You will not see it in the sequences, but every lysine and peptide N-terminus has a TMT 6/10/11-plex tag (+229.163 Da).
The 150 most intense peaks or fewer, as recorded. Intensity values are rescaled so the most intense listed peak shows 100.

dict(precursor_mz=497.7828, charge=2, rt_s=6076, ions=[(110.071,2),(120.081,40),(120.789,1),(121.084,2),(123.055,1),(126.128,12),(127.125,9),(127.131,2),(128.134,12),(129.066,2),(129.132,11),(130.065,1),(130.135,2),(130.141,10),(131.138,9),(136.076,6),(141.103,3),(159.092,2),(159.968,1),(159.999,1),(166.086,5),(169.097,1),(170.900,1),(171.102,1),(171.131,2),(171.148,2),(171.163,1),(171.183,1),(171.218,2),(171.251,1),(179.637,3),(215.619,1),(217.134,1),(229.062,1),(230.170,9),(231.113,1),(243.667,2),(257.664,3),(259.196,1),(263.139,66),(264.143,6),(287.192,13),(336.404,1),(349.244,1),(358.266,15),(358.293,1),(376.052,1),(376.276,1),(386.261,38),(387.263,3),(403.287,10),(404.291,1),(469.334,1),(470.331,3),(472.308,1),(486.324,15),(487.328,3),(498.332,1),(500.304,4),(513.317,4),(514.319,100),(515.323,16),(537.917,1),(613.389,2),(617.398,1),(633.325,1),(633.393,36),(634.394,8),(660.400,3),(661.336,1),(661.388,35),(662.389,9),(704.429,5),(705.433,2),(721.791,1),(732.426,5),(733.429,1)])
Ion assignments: 120.081 Imm-F | 121.084 Imm-F isotope | 126.128 reporter | 127.125 reporter | 127.131 reporter | 128.134 reporter | 129.132 reporter | 130.135 reporter | 130.141 reporter | 131.138 reporter | 141.103 internal AP-CO | 166.086 y1 | 169.097 internal AP | 230.170 cleaved tag | 259.196 a1 | 263.139 y2 | 264.143 y2 isotope | 287.192 b1 | 358.266 a2 | 386.261 b2 | 387.263 b2 isotope | 486.324 a3 | 487.328 a3 isotope | 514.319 b3 | 515.323 b3 isotope | 633.393 a4 | 634.394 a4 isotope | 661.388 b4 | 662.389 b4 isotope | 704.429 a5 | 705.433 a5 isotope | 732.426 b5 | 733.429 b5 isotope
Possible identities:
- GVQFAPF (98%)
Modifications: only the fixed ones
Monoisotopic mass: 993.5487 Da
Mass error: +2.4 ppm
Intensity explained: 86%
Bond coverage: 6 of 6
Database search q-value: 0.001
Protein's organism: Homo sapiens
Observed mass: 993.551 Da
Termini: one end was not made by the enzyme

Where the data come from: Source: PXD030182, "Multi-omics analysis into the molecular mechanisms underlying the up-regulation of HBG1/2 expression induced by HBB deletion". Origin (species): Homo sapiens. The study asks how homozygous knockout of HBB in the human erythroid progenitor cell line HUDEP2 leads to up-regulation of HBG1/2 (fetal globin). Wild-type and HBB-knockout cells (three biological replicates each) were compared by ATAC-seq, RNA-seq, TMT-labelled proteomics and TiO2-enriched phosphoproteomics. The sample: strain: HUDEP2; material: cells; mixed conditions: wild type and HBB knockout. The proteins had been digested by trypsin. Spectra were acquired by HCD fragmentation; the instrument was LTQ Orbitrap.